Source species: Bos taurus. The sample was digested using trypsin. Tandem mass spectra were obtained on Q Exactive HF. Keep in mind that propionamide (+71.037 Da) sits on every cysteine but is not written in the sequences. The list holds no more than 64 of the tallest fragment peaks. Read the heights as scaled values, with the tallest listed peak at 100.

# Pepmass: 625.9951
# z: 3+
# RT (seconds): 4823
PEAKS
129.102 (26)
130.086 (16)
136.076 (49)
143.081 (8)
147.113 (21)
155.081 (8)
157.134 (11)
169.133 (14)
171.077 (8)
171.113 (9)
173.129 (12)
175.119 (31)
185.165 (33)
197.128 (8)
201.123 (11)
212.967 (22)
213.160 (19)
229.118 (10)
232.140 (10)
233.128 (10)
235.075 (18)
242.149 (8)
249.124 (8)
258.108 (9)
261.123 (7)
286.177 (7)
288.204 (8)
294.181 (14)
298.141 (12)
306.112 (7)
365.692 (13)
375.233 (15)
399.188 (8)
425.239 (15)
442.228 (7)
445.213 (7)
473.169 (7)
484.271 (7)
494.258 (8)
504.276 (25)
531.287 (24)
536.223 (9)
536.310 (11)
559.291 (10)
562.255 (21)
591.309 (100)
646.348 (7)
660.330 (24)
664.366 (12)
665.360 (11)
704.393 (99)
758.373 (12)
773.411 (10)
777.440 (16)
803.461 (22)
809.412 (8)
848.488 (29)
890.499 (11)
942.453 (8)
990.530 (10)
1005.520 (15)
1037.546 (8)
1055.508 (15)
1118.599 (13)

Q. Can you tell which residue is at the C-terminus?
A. Arginine, symbol R.

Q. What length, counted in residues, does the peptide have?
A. A total of 17 residues.

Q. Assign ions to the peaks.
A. 175.119 [y1 +R] | 288.204 [y2 +L] | 375.233 [y3 +S] | 504.276 [y4 +E] | 591.309 [y5 +S] | 704.393 [y6 +L] | 803.461 [y7 +V] | 890.499 [y8 +S] | 1005.520 [y9 +D] | 1118.599 [y10 +L] | 213.160 [b2 +VL] | 562.255 [b5 +DSM(ox)] | 758.373 [b7 +PV] | 494.258 [y9-H2O++] | 1055.508 [b10-H2O] | 185.165 [a2] | 169.133 [internal PV-CO] | 173.129 [internal LS-CO] | 197.128 [internal PV] | 201.123 [internal LS] | 229.118 [internal LD] | 235.075 [internal SM(ox)] | 425.239 [internal PVLD]

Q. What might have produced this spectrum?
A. {"VLDSM(ox)PVLDSVLSESLR": 0.99}